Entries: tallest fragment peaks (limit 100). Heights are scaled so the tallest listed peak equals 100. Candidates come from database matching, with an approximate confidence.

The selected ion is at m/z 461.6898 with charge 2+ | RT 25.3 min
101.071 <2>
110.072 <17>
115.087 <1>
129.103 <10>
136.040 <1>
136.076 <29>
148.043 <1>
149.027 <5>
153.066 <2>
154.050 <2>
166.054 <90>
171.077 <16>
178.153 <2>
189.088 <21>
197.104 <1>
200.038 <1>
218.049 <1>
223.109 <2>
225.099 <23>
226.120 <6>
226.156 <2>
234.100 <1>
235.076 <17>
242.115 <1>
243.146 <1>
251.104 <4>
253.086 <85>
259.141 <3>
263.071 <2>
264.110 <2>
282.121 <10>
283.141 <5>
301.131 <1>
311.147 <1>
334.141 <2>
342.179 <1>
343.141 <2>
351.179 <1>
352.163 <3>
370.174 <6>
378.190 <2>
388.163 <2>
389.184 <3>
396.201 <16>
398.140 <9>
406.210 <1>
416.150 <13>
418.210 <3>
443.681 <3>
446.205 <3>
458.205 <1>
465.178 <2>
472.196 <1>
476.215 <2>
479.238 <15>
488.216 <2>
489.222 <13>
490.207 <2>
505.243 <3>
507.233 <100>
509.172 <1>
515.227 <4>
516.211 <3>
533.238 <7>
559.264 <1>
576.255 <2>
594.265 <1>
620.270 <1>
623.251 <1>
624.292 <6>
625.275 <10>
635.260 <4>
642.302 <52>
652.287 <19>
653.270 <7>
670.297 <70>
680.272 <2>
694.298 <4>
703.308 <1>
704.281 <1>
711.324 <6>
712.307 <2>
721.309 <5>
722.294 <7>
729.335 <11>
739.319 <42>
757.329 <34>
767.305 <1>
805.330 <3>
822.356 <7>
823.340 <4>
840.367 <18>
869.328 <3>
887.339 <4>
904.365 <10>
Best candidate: HSGPQYSM(ox)
Reliability: 99%
Elemental formula: C38H55N11O14S
Theoretical neutral mass: 921.3651 Da
Share of listed intensity explained: 77%
Bond coverage: 5 of 7
Neutral mass: 921.365 Da
Explained peaks: {"166.054": "y_1+", "253.086": "y_2+", "416.150": "y_3+", "225.099": "b_2+", "282.121": "b_3+", "507.233": "b_5+", "670.297": "b_6+", "757.329": "b_7+", "148.043": "y_1-H2O+", "189.088": "y_2-CH4SO+", "235.076": "y_2-H2O+", "398.140": "y_3-H2O+", "623.251": "y_5-H2O+", "680.272": "y_6-H2O+", "767.305": "y_7-H2O+", "264.110": "b_3-H2O+", "489.222": "b_5-H2O+", "490.207": "b_5-NH3+", "652.287": "b_6-H2O+", "653.270": "b_6-NH3+", "739.319": "b_7-H2O+", "197.104": "a_2+", "479.238": "a_5+", "642.302": "a_6+", "729.335": "a_7+", "223.109": "int(YS-CO)", "226.120": "int(PQ)", "242.115": "int(SGP)", "251.104": "int(YS)", "283.141": "int(GPQ)", "370.174": "int(SGPQ)", "389.184": "int(PQY)", "446.205": "int(GPQY)", "476.215": "int(PQYS)", "101.071": "Q immonium", "110.072": "H immonium", "136.076": "Y immonium"}

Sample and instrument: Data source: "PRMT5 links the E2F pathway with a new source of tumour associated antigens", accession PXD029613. Species: Homo sapiens. The sample: strain: HCT116; material: colon cancer cells. Protease digestion: not performed. Run on Orbitrap Fusion Lumos.